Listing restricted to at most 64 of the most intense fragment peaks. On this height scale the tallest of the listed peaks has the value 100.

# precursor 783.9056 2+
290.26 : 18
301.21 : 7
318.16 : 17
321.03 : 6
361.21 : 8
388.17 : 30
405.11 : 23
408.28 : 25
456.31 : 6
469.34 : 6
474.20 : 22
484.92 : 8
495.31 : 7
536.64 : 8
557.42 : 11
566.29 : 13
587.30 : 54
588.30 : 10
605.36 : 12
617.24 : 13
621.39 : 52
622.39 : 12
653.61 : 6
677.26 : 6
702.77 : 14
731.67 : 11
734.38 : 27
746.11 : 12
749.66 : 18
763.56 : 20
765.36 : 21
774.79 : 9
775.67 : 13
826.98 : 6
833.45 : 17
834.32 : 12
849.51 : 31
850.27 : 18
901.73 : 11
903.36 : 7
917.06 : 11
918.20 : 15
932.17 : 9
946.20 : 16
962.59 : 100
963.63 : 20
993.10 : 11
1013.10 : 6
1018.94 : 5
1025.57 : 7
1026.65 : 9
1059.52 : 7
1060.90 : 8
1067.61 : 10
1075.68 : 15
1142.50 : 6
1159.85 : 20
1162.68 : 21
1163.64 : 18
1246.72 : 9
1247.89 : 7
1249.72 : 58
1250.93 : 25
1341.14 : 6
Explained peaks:
mz,ion
408.28,y4
621.39,y6
734.38,y7
849.51,y8
962.59,y9
1075.68,y10
1162.68,y11
1249.72,y12
318.16,b2
405.11,b3
605.36,b5
833.45,b7
1246.72,b11
301.21,b2-NH3
474.20,b4-H2O
587.30,b5-H2O
1142.50,b10-NH3
290.26,a2
774.79,parent-H2O^2+
588.30,b5-H2O isotope
622.39,y6 isotope
963.63,y9 isotope
1163.64,y11 isotope
1247.89,b11 isotope
Putative peptide: [+57.0215]-M[+15.9949]LSSILDINVSSSK (prob. 0.70); else another sequence or form (prob. 0.30)

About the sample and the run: organism=Saccharomyces cerevisiae. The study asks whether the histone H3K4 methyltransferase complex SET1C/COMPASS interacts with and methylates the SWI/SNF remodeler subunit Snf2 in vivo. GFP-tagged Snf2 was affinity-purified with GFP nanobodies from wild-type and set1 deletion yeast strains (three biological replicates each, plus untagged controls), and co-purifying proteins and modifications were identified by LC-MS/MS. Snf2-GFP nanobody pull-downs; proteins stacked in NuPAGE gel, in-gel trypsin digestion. Experimental condition: material: Snf2-GFP affinity purification; extract: GFP nanobody pull-down, in-gel trypsin digest. The peptides come from proteins digested with trypsin. The instrument in this experiment was Orbitrap Fusion. Fragment m/z values are accurate only to about 0.5.